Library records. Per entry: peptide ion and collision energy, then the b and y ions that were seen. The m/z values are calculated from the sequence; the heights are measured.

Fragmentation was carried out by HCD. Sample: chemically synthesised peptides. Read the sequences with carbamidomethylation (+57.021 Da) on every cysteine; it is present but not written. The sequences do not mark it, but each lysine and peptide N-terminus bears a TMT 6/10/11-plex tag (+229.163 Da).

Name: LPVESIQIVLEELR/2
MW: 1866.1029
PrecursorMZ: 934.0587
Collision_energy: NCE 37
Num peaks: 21
175.119 17 y1
288.203 22 y2
343.254 100 b1
417.246 11 y3
440.307 5 b2
539.375 5 b3
659.372 6 y5
668.418 8 b4
755.450 13 b5
758.441 8 y6
868.534 11 b6
871.525 6 y7
996.593 16 b7
999.583 15 y8
1109.677 6 b8
1112.667 9 y9
1199.699 18 y10
1208.745 7 b9
1328.742 11 y11
1427.810 6 y12
1524.863 94 y13

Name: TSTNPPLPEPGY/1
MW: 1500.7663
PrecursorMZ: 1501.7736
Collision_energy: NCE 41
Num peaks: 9
182.081 3 y1
239.103 14 y2
331.218 30 b1
336.155 62 y3
418.250 34 b2
519.298 45 b3
633.341 100 b4
730.393 33 b5
869.440 4 y8

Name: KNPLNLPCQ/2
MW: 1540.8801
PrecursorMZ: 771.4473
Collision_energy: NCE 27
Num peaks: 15
147.076 14 y1
307.107 8 y2
404.160 100 y3
456.308 8 b4++
513.329 36 b5++
517.244 16 y4
569.871 90 b6++
587.428 7 b1
618.397 8 b7++
698.413 49 b8++
701.471 13 b2
841.424 6 y7
911.608 8 b4
1025.651 17 b5
1138.735 47 b6

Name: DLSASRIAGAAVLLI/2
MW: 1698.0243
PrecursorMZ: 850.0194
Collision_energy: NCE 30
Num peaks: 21
245.186 7 y2
345.197 6 b1
358.270 2 y3
458.281 2 b2
522.306 1 b8++
545.313 2 b3
550.817 1 b9++
586.335 2 b10++
616.350 1 b4
621.854 15 b11++
671.388 46 b12++
727.930 100 b13++
784.472 89 b14++
1043.605 1 b8
1083.688 1 y11
1154.726 1 y12
1241.758 2 y13
1242.700 2 b11
1341.769 4 b12
1354.842 3 y14
1454.853 3 b13

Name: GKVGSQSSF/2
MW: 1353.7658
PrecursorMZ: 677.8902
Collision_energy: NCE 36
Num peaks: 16
166.086 16 y1
253.118 12 y2
287.192 6 b1
340.150 2 y3
400.773 14 b4++
444.289 30 b5++
508.319 92 b6++
551.835 100 b7++
595.351 61 b8++
644.450 15 b2
743.518 11 b3
800.539 9 b4
887.571 14 b5
1015.630 12 b6
1068.589 7 y8
1102.662 4 b7

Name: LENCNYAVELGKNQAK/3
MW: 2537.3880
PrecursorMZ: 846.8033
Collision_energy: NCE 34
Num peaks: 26
343.254 64 b1
376.276 74 y1
447.313 36 y2
472.297 67 b2
552.351 44 y6++
575.371 26 y3
586.340 23 b3
608.893 100 y7++
673.414 51 y8++
689.414 41 y4
722.948 31 y9++
746.370 18 b4
758.467 26 y10++
839.998 23 y11++
860.413 44 b5
897.020 15 y12++
925.498 38 b12++
982.519 23 b13++
1023.477 23 b6
1034.057 26 y14++
1082.067 18 b15++
1094.514 41 b7
1098.578 21 y15++
1103.694 38 y6
1216.778 15 y7
1322.625 23 b9